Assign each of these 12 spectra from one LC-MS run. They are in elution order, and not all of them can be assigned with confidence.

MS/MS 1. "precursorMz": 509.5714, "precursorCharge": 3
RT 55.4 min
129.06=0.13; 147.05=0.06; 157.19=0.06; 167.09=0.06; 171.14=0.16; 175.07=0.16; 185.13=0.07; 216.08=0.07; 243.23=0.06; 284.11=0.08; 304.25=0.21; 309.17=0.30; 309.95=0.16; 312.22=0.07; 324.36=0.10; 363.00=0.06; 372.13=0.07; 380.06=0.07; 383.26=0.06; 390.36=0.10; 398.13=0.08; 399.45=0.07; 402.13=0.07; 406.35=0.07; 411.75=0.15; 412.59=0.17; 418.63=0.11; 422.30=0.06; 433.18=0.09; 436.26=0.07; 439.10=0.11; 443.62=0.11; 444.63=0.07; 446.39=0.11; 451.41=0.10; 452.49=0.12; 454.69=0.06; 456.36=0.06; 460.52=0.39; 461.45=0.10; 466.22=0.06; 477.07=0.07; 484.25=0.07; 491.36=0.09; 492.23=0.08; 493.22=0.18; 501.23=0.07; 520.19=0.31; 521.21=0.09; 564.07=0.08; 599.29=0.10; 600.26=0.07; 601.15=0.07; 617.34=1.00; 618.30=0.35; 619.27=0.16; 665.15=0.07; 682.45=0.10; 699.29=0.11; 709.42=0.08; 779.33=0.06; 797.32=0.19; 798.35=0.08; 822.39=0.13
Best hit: KNS[Phospho]ATTNLPSEER
How sure: 90%
Other possibilities: KNSAT[Phospho]TNLPSEER (prob. 5%)
Too few site-determining ions to place the modification firmly.
Peak annotations, assuming the first: 175.07 (y1), 304.25 (y2), 433.18 (y3), 520.19 (y4), 617.34 (y5), 309.17 (y5^2), 243.23 (b2), 797.32 (b7), 599.29 (y5-H2O), 312.22 (b3-H3PO4), 383.26 (b4-H3PO4), 484.25 (b5-H3PO4), 699.29 (b7-H3PO4), 779.33 (b7-H2O), 390.36 (b7-H2O^2), 521.21 (y4 13C), 618.30 (y5 13C), 798.35 (b7 13C)

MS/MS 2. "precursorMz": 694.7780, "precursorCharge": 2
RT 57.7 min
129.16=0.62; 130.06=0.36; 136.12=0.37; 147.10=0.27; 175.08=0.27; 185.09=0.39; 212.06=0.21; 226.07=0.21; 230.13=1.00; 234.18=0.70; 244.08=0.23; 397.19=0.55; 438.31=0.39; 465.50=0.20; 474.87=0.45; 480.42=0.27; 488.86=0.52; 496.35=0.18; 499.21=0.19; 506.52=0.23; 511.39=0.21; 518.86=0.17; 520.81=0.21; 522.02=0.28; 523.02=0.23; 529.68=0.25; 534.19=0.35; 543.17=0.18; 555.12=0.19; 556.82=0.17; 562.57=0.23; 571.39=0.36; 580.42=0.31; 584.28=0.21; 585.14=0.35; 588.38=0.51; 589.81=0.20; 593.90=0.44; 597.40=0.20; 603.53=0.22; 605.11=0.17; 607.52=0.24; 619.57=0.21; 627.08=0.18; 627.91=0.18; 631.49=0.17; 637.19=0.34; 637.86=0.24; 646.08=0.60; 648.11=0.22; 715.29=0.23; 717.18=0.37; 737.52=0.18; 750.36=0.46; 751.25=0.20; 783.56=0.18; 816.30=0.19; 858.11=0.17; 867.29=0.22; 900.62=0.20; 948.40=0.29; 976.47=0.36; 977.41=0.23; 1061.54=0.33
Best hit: DNLS[Phospho]ESEHYSK
How sure: 95%
Peak annotations: 147.10 (y1), 234.18 (y2), 397.19 (y3), 534.19 (y4), 750.36 (y6), 580.42 (y9^2), 637.19 (y10^2), 230.13 (b2), 129.16 (y1-H2O), 948.40 (y8-H3PO4), 474.87 (y8-H3PO4^2), 1061.54 (y9-H3PO4), 588.38 (y10-H3PO4^2), 212.06 (b2-H2O), 646.08 (parent-H3PO4^2), 136.12 (Y immonium), 751.25 (y6 13C)

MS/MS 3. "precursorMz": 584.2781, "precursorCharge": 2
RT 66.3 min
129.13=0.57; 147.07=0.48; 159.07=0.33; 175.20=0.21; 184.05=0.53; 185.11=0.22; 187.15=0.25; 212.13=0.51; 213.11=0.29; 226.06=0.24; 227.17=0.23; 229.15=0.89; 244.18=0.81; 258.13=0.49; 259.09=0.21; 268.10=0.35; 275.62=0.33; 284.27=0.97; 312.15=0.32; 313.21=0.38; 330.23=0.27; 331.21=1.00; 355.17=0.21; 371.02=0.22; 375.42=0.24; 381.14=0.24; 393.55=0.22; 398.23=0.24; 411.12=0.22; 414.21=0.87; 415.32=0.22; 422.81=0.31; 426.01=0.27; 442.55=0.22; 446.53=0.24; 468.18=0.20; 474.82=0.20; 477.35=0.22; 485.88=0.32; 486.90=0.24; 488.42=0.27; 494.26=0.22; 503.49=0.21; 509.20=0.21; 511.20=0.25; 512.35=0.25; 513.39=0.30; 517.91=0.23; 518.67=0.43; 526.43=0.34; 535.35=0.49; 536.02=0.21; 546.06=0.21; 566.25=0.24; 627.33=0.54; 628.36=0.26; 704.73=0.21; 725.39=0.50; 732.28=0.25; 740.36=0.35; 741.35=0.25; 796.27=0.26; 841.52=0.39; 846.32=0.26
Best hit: NNTLNVT[Phospho]PSK
How sure: 60%
Other possibilities: NNTLNVTPS[Phospho]K (prob. 40%)
Too few site-determining ions to place the modification firmly.
Peak annotations, assuming the first: 147.07 (y1), 331.21 (y3), 725.39 (y6), 229.15 (b2), 330.23 (b3), 129.13 (y1-H2O), 414.21 (y4-H3PO4), 494.26 (y4-H2O), 513.39 (y5-H3PO4), 627.33 (y6-H3PO4), 740.36 (y7-H3PO4), 841.52 (y8-H3PO4), 212.13 (b2-NH3), 312.15 (b3-H2O), 313.21 (b3-NH3 or y3-H2O), 535.35 (parent-H3PO4^2), 628.36 (y6-H3PO4 13C)

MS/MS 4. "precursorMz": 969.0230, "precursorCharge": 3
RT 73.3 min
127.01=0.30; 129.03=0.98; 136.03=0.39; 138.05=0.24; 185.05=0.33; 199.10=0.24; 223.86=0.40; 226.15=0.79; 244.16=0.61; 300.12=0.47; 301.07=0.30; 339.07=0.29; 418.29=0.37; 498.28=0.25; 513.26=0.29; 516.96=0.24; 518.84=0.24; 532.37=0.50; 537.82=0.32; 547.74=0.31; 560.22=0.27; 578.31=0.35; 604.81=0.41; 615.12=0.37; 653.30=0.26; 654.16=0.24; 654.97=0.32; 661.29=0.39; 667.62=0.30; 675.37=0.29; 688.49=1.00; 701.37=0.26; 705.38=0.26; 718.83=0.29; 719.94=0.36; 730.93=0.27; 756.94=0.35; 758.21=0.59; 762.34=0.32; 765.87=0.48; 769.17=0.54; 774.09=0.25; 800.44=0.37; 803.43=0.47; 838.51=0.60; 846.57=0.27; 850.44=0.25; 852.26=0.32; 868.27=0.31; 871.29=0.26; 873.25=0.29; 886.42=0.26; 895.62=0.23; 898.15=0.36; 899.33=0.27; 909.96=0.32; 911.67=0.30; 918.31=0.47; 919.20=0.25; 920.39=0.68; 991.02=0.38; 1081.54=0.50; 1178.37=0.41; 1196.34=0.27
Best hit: DKLGGGS[Phospho]DDSDAS[Phospho]DGGDDYDDGVNRDK
How sure: 45%
Other possibilities: DKLGGGS[Phospho]DDS[Phospho]DASDGGDDYDDGVNRDK (prob. 35%); DKLGGGSDDS[Phospho]DAS[Phospho]DGGDDYDDGVNRDK (prob. 10%)
Too few site-determining ions to place the modification firmly.
Peak annotations, assuming the first: 418.29 (y3), 532.37 (y4), 688.49 (y6), 803.43 (y7), 1081.54 (y9), 991.02 (y18^2), 661.29 (y18^3), 850.44 (y24^3), 244.16 (b2), 769.17 (b15^2), 920.39 (b26^3), 226.15 (b2-H2O), 136.03 (Y immonium)

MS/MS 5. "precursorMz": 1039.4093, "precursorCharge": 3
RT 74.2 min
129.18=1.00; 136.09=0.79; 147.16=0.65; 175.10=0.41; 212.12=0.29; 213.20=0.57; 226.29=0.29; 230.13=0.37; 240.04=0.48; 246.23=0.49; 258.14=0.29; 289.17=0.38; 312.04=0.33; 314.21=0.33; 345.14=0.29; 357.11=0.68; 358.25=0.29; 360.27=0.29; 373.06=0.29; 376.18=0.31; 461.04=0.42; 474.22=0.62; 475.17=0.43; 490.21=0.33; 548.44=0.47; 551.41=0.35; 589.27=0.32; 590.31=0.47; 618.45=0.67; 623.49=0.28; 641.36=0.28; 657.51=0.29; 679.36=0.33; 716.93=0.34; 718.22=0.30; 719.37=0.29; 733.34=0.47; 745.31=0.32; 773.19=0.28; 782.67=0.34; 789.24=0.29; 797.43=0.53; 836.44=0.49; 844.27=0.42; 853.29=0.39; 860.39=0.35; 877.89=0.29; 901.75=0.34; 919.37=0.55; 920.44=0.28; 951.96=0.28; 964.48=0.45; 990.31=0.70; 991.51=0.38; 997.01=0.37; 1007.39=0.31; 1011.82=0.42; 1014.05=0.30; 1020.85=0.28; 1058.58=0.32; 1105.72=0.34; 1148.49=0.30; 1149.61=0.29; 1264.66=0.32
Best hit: KC[Carbamidomethyl]SPSFEQYDNDDT[Phospho]EDDAGEDKDEVK
How sure: 85%
Other possibilities: KC[Carbamidomethyl]SPSFEQY[Phospho]DNDDTEDDAGEDKDEVK (prob. 5%)
Too few site-determining ions to place the modification firmly.
Peak annotations, assuming the first: 147.16 (y1), 246.23 (y2), 490.21 (y4), 618.45 (y5), 733.34 (y6), 919.37 (y8), 853.29 (y21^3), 997.01 (y25^3), 289.17 (b2), 376.18 (b3), 836.44 (b7), 964.48 (b8), 129.18 (y1-H2O), 136.09 (Y immonium), 920.44 (y8 13C)

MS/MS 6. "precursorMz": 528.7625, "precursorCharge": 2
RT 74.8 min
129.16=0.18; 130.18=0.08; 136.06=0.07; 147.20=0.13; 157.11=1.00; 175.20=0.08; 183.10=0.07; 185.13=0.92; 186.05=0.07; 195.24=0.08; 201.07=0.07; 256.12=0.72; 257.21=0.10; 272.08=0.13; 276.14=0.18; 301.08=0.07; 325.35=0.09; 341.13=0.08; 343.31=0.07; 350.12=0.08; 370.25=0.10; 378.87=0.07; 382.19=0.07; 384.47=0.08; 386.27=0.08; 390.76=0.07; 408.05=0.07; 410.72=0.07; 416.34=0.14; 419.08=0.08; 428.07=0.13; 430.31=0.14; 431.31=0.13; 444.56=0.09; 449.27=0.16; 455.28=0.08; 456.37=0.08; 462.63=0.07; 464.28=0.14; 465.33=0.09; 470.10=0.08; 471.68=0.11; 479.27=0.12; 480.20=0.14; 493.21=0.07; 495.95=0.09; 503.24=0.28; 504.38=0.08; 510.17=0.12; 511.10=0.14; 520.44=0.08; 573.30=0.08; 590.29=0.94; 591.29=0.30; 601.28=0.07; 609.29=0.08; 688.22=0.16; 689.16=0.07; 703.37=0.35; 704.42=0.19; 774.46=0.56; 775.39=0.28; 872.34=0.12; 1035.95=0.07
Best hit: ALALSSAS[Phospho]TR
How sure: 80%
Other possibilities: ALALSS[Phospho]ASTR (prob. 10%); ALALSSAST[Phospho]R (prob. 5%)
Too few site-determining ions to place the modification firmly.
Peak annotations, assuming the first: 175.20 (y1), 276.14 (y2), 601.28 (y5), 301.08 (y5^2), 688.22 (y6), 872.34 (y8), 493.21 (y9^2), 185.13 (b2), 256.12 (b3), 456.37 (b5), 416.34 (y4-H3PO4), 503.24 (y5-H3PO4), 590.29 (y6-H3PO4), 703.37 (y7-H3PO4), 774.46 (y8-H3PO4), 157.11 (a2), 341.13 (a4), 504.38 (y5-H3PO4 13C), 591.29 (y6-H3PO4 13C), 689.16 (y6 13C), 704.42 (y7-H3PO4 13C), 775.39 (y8-H3PO4 13C)

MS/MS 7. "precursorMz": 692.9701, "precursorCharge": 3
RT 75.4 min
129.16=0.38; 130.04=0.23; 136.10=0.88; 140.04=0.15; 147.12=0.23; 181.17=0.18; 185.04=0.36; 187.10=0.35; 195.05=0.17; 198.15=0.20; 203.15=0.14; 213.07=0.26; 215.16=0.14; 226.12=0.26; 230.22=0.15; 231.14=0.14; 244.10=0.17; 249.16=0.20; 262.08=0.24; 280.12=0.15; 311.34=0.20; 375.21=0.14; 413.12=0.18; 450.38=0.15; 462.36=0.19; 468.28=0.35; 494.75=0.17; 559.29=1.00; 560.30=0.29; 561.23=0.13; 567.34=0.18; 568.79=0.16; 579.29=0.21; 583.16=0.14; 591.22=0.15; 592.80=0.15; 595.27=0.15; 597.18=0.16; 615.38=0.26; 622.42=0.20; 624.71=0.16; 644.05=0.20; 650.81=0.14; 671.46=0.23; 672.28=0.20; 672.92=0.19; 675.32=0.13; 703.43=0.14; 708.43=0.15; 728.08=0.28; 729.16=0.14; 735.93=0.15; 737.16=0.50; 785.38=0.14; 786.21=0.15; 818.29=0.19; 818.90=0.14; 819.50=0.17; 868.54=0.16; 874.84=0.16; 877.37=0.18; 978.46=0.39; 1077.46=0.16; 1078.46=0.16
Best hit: ETLYENSES[Phospho]RNDPSLDK
How sure: 55%
Other possibilities: ETLYENS[Phospho]ESRNDPSLDK (prob. 45%)
Too few site-determining ions to place the modification firmly.
Peak annotations, assuming the first: 147.12 (y1), 262.08 (y2), 375.21 (y3), 462.36 (y4), 559.29 (y5), 786.21 (y13^2), 567.34 (b9^2), 129.16 (y1-H2O), 244.10 (y2-H2O), 615.38 (y11-H3PO4^2), 737.16 (y13-H3PO4^2), 213.07 (b2-H2O), 203.15 (a2), 136.10 (Y immonium), 560.30 (y5 13C)

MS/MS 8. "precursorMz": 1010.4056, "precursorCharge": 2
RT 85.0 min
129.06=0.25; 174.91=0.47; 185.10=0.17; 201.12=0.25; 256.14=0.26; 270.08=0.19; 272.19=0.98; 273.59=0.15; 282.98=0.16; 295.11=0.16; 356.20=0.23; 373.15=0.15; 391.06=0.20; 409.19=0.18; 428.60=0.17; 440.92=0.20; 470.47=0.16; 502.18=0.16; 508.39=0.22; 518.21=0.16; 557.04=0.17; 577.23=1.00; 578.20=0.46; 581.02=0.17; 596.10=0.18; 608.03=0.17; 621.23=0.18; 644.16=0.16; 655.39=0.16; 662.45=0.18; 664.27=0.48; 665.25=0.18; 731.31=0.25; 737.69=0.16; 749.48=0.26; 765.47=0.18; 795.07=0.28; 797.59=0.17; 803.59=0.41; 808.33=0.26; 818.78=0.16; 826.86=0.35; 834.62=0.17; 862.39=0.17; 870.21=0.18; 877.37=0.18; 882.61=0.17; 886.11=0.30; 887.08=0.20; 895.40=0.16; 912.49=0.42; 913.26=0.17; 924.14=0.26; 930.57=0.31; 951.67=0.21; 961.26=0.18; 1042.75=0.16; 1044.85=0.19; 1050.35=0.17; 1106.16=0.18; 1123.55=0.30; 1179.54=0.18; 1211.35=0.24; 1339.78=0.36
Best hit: SLS[Phospho]SQS[Phospho]FDNETSPAHPR
How sure: 55%
Other possibilities: SLS[Phospho]S[Phospho]QSFDNETSPAHPR (prob. 20%); S[Phospho]LSSQS[Phospho]FDNETSPAHPR (prob. 10%); S[Phospho]LSS[Phospho]QSFDNETSPAHPR (prob. 5%)
Too few site-determining ions to place the modification firmly.
Peak annotations, assuming the first: 174.91 (y1), 272.19 (y2), 409.19 (y3), 577.23 (y5), 664.27 (y6), 765.47 (y7), 1123.55 (y10), 826.86 (y14^2), 201.12 (b2), 877.37 (y8-NH3), 1339.78 (y12-H3PO4), 270.08 (b3-H3PO4), 578.20 (y5 13C), 665.25 (y6 13C)

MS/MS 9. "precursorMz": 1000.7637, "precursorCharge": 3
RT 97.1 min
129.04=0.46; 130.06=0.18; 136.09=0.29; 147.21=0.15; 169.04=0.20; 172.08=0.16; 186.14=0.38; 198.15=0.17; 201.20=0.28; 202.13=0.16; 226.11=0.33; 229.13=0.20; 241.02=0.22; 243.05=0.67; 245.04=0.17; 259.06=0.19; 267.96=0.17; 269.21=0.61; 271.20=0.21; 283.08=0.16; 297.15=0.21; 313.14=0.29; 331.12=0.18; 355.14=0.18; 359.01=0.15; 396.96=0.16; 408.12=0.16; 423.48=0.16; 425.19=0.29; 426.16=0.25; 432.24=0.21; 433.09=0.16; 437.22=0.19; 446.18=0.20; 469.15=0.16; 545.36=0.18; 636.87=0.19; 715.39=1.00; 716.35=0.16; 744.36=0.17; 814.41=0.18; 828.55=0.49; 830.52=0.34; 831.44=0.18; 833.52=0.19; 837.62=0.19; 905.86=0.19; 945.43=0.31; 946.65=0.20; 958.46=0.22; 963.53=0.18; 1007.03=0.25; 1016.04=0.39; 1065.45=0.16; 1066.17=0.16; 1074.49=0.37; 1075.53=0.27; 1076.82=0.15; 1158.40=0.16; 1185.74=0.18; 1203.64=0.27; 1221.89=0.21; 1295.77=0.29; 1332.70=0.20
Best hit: ANGAEENSVDLEET[Phospho]EEEEDDGLIREK
How sure: 99%
Peak annotations: 147.21 (y1), 432.24 (y3), 545.36 (y4), 715.39 (y6), 830.52 (y7), 945.43 (y8), 1074.49 (y9), 1203.64 (y10), 1332.70 (y11), 1158.40 (y19^2), 186.14 (b2), 243.05 (b3), 129.04 (y1-H2O), 259.06 (y2-NH3), 958.46 (y16-H3PO4^2), 1016.04 (y17-H3PO4^2), 169.04 (b2-NH3), 226.11 (b3-NH3), 297.15 (b4-NH3), 425.19 (b5-H2O), 1076.82 (b19-H2O^2), 716.35 (y6 13C), 831.44 (y7 13C), 1075.53 (y9 13C)

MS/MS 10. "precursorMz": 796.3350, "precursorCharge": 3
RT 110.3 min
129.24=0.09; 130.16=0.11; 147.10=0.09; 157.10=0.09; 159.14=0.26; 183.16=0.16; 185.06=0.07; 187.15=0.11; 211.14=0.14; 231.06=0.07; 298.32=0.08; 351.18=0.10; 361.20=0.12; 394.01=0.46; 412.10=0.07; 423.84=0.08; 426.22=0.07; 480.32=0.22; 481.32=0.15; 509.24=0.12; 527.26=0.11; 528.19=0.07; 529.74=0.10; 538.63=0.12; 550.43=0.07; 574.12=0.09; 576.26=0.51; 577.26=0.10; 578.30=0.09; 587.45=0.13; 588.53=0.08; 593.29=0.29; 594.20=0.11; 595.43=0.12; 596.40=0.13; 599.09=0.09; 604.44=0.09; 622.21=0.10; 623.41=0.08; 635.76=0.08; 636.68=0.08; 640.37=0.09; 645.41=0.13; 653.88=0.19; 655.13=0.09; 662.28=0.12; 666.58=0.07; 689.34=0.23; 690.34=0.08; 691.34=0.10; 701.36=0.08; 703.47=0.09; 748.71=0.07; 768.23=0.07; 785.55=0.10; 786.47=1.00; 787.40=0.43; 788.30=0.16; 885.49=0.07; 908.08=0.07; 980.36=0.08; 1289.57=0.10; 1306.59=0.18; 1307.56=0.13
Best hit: VNHELS[Phospho]S[Phospho]DDDDDVPLSQTLK
How sure: 99%
Peak annotations: 147.10 (y1), 361.20 (y3), 576.26 (y5), 689.34 (y6), 786.47 (y7), 394.01 (y7^2), 885.49 (y8), 351.18 (b3), 480.32 (b4), 593.29 (b5), 662.28 (b6-H3PO4), 645.41 (b11-H3PO4^2), 577.26 (y5 13C), 594.20 (b5 13C), 690.34 (y6 13C), 787.40 (y7 13C)

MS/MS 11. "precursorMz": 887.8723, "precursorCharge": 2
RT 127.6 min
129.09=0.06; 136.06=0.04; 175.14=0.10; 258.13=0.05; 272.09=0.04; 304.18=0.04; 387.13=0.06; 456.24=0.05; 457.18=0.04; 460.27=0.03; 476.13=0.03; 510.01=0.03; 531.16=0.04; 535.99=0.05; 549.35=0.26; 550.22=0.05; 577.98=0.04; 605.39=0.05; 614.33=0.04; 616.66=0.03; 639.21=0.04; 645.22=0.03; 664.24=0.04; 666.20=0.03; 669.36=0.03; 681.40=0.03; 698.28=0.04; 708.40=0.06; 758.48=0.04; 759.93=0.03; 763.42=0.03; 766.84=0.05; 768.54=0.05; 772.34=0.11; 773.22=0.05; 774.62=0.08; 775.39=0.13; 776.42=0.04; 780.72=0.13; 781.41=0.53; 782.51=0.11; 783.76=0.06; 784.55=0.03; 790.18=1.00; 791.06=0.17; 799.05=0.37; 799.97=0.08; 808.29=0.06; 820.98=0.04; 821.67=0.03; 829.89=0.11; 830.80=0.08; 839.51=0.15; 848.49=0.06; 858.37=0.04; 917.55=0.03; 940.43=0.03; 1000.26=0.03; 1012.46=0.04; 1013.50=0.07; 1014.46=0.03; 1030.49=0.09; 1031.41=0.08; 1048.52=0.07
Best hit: RTESGS[Phospho]S[Phospho]FVDLFNR
How sure: 50%
Other possibilities: RTES[Phospho]GSS[Phospho]FVDLFNR (prob. 40%); RTES[Phospho]GS[Phospho]SFVDLFNR (prob. 10%)
Too few site-determining ions to place the modification firmly.
Peak annotations, assuming the first: 175.14 (y1), 549.35 (y4), 664.24 (y5), 763.42 (y6), 258.13 (b2), 387.13 (b3), 698.28 (b6), 1012.46 (b8), 272.09 (y2-NH3), 456.24 (b4-H2O), 1013.50 (b9-H3PO4), 129.09 (a1), 550.22 (y4 13C), 1014.46 (b9-H3PO4 13C)

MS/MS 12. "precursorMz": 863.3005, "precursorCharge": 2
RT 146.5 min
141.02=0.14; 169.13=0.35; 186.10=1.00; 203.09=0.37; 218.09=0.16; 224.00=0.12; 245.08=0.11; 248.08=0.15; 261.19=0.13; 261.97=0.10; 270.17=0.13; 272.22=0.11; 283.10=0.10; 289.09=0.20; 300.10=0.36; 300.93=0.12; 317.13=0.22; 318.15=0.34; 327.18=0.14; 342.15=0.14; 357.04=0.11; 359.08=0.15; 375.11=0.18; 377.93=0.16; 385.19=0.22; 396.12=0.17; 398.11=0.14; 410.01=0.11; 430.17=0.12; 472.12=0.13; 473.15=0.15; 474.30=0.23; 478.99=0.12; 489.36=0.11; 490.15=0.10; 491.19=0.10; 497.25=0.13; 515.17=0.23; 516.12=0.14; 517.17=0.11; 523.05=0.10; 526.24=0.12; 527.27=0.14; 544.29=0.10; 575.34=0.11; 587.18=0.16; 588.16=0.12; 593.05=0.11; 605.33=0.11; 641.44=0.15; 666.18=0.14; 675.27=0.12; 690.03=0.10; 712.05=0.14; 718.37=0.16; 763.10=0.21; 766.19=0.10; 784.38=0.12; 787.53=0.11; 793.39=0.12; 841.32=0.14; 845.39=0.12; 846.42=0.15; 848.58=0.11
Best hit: ANMFDALM[Oxidation]NNDGDS[Phospho]D
How sure: 95%
Peak annotations: 473.15 (y4), 186.10 (b2), 317.13 (b3), 203.09 (y2-H3PO4), 318.15 (y3-H3PO4), 398.11 (y3-H2O), 375.11 (y4-H3PO4), 718.37 (y7-H3PO4), 169.13 (b2-NH3), 300.10 (b3-NH3), 289.09 (a3)

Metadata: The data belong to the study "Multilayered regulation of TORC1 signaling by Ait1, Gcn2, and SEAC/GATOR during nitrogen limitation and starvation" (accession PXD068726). The sample is from Saccharomyces cerevisiae. Proteins reduced/alkylated (TCEP, iodoacetamide), digested with LysC then trypsin, C18 desalted, phosphopeptides enriched with Ti(IV)-IMAC (flow-through kept for total protein); label-free LC-MS/MS on Orbitrap Fusion Lumos. Protein cleavage by trypsin. Data were collected on Orbitrap Fusion Lumos. The fragment scans are low resolution (about ±0.5 m/z).